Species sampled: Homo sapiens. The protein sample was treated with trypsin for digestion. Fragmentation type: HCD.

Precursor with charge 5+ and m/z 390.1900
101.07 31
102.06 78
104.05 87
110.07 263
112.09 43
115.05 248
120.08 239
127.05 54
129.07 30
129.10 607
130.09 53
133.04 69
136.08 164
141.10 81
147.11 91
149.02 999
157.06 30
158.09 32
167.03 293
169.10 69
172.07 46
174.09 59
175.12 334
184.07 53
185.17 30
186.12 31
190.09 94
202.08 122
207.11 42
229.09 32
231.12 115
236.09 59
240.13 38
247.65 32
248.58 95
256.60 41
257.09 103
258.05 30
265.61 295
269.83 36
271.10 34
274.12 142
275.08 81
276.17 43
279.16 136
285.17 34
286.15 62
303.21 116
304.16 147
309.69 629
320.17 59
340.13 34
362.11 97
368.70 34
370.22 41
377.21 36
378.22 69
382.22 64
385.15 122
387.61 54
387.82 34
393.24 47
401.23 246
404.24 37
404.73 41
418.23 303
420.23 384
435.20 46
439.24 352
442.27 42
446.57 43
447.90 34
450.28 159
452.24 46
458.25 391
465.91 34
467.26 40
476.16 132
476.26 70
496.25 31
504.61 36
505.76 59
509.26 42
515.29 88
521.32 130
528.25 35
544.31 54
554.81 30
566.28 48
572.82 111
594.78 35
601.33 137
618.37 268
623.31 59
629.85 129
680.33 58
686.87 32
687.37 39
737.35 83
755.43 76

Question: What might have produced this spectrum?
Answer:
  NSC(cam)NVGGGGGGFKHPAFKR (90%)

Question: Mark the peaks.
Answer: 110.07 (Imm-H); 112.09 (Imm-R-17); 115.05 (GG internal); 120.08 (Imm-F); 133.04 (Imm-C(cam)); 141.10 (PA-28 internal); 158.09 (y1-17); 169.10 (PA internal); 172.07 (GGG internal); 174.09 (a2); 175.12 (y1); 184.07 (b2-18); 202.08 (b2); 229.09 (GGGG internal); 275.08 (C(cam)N internal); 276.17 (FK internal); 303.21 (y2); 309.69 (y5^2+); 362.11 (b3); 378.22 (y6^2+); 382.22 (y10^3+); 401.23 (y11^3+); 420.23 (y12^3+); 439.24 (y13^3+); 442.27 (y7^2+); 450.28 (y3); 458.25 (y14^3+); 476.16 (b4); 521.32 (y4); 544.31 (y9^2+); 572.82 (y10^2+); 601.33 (y11^2+); 618.37 (y5); 629.85 (y12^2+); 686.87 (y14^2+); 687.37 (y14^2+ M+1); 755.43 (y6)